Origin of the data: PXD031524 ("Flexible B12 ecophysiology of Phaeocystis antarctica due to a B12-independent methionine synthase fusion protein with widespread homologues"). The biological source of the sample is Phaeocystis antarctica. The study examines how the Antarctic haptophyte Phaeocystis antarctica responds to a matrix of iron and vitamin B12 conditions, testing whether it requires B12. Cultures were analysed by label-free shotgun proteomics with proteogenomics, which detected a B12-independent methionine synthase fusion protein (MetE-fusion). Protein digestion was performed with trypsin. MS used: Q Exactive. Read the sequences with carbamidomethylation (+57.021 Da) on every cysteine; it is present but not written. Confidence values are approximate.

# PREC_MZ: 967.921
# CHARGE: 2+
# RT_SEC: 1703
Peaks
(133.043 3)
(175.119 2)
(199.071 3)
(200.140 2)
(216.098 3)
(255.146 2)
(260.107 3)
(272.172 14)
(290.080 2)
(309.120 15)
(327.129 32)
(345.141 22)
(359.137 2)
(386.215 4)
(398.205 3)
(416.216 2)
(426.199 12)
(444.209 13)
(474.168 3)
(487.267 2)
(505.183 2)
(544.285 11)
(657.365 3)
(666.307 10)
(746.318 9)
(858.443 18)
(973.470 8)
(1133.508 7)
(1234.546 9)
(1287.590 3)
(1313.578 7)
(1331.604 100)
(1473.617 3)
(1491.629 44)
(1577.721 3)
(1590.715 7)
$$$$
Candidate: ESQVCPTCDSNLGTNPR
Confidence: very high, 99%
Formula: C75H123N25O31S2; Calculated monoisotopic mass: 1933.8258 Da; Bonds covered: 13 of 16; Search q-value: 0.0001; From protein: RING-type domain-containing protein (PANT1444_LOCUS15012, A0A7S0EYT2); Residues: 228-244; Organism: Phaeocystis antarctica; Measured neutral mass: 1933.827 Da
Assignments: 133.043 imm(C(cam)) | 175.119 y1 | 199.071 b2-H2O | 216.098 SQ internal | 255.146 y2-NH3 | 260.107 VC internal | 272.172 y2 | 327.129 b3-H2O | 345.141 b3 | 359.137 CPT internal | 386.215 y3 | 416.216 a4 | 426.199 b4-H2O | 444.209 b4 | 474.168 PTCD internal | 487.267 y4 | 544.285 y5 | 657.365 y6 | 666.307 y12(2+) | 746.318 y13(2+) | 858.443 y8 | 973.470 y9 | 1133.508 y10 | 1234.546 y11 | 1313.578 y12-H2O | 1331.604 y12 | 1473.617 y13-H2O | 1491.629 y13 | 1590.715 y14